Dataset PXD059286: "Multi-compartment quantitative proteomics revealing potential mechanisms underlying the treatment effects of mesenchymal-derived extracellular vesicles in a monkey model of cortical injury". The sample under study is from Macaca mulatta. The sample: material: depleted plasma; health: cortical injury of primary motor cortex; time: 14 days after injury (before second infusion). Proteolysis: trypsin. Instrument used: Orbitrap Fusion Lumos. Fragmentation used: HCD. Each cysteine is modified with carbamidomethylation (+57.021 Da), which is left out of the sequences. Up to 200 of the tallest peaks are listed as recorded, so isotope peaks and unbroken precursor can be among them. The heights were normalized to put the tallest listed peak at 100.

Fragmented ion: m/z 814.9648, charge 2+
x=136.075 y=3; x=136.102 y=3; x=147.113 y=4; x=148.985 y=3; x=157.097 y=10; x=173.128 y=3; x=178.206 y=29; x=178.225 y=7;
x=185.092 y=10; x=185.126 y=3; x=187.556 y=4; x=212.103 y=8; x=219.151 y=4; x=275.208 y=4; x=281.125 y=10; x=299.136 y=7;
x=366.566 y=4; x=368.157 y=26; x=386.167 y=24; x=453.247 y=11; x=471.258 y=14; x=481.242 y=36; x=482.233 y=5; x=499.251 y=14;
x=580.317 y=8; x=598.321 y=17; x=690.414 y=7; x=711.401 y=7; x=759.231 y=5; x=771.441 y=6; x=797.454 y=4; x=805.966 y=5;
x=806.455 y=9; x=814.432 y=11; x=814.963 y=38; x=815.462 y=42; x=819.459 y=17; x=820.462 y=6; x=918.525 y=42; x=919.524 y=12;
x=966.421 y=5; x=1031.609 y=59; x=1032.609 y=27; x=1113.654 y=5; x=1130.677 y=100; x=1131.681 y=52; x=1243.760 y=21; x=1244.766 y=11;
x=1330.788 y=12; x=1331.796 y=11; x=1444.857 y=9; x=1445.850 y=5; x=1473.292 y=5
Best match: SPNSIVIVENLTSKK (confident, 99%)
Elemental formula: C71H125N19O24
Explained intensity: 85%
Bonds covered: 11 of 14
Ions assigned: 147.113 y1, 157.097 a2, 185.092 b2, 212.103 internal-PN, 275.208 y2, 281.125 b3-H2O, 299.136 b3, 368.157 b4-H2O, 386.167 b4, 471.258 a5, 481.242 b5-H2O, 499.251 b5, 580.317 b6-H2O, 598.321 b6, 690.414 y6, 711.401 b7, 771.441 y14++, 805.966 prec-H2O++, 806.455 prec-NH3++, 814.963 prec++, 815.462 prec++ iso1, 819.459 y7, 820.462 y7 iso1, 918.525 y8, 919.524 y8 iso1, 1031.609 y9, 1032.609 y9 iso1, 1113.654 y10-NH3, 1130.677 y10, 1131.681 y10 iso1, 1243.760 y11, 1244.766 y11 iso1, 1330.788 y12, 1331.796 y12 iso1